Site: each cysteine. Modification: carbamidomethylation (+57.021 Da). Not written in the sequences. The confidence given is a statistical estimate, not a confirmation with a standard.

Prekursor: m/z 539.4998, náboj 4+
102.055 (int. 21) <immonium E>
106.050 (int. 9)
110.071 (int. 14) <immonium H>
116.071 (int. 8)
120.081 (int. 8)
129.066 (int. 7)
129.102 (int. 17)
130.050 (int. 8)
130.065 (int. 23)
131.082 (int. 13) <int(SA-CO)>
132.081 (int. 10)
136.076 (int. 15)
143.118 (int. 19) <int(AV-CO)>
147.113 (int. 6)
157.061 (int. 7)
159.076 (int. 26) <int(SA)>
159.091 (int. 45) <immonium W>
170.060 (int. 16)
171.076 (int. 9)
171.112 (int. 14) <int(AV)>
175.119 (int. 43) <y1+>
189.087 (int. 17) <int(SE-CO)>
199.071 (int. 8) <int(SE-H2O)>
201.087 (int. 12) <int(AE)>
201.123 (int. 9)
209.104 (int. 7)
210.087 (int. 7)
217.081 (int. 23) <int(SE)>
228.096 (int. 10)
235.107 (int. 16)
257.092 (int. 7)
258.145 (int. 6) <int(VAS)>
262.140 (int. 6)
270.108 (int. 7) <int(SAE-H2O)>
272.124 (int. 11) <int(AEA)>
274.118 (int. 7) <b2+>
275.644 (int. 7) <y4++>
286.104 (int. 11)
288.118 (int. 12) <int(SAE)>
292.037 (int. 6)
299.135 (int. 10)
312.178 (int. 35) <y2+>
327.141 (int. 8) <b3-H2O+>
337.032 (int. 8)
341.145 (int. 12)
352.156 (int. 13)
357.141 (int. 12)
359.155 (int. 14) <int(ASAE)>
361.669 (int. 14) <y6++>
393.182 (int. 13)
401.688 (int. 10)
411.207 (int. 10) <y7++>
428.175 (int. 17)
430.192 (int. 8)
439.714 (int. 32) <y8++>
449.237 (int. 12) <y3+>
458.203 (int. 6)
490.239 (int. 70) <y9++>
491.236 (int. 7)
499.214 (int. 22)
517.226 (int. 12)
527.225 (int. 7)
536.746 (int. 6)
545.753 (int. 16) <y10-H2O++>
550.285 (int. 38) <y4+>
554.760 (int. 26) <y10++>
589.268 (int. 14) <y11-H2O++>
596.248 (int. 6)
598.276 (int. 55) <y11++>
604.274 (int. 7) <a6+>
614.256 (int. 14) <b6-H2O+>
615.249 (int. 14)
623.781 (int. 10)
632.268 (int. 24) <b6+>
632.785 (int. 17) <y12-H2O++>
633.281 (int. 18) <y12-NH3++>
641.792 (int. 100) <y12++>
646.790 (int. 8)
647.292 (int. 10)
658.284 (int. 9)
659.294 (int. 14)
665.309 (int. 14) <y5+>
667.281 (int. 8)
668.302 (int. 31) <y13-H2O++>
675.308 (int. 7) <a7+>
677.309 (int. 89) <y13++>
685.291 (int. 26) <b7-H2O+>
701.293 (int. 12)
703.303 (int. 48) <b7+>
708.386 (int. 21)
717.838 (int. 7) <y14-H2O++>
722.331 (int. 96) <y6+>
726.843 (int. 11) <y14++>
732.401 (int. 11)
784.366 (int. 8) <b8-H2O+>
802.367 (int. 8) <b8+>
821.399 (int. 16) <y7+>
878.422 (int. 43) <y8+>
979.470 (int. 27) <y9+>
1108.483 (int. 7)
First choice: WSASAEAVASSETGVGDTHHR [very strong]
Molecular formula: C89H135N29O34; Calculated mass: 2153.9726 Da; Matched intensity: 71%; Bonds covered: 16 of 20; Protein match: Uncharacterized protein (TGRH88_064090, A0A7J6JWB3); Protein positions: 759-779; Organism: Toxoplasma gondii; Stretches of unproven order: W1-S2, A3-E6

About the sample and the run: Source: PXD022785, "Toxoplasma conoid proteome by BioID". Material from Toxoplasma gondii RH was analysed. Recorded for this sample: strain: RH Δku80 TATi; material: tachyzoites; treatment: biotin; dose: 150 µM; time: 24 h; medium: ED1 medium in human foreskin fibroblasts; extract: streptavidin pulldown. Proteolytic enzyme: trypsin. The mass spectrometer was Q Exactive.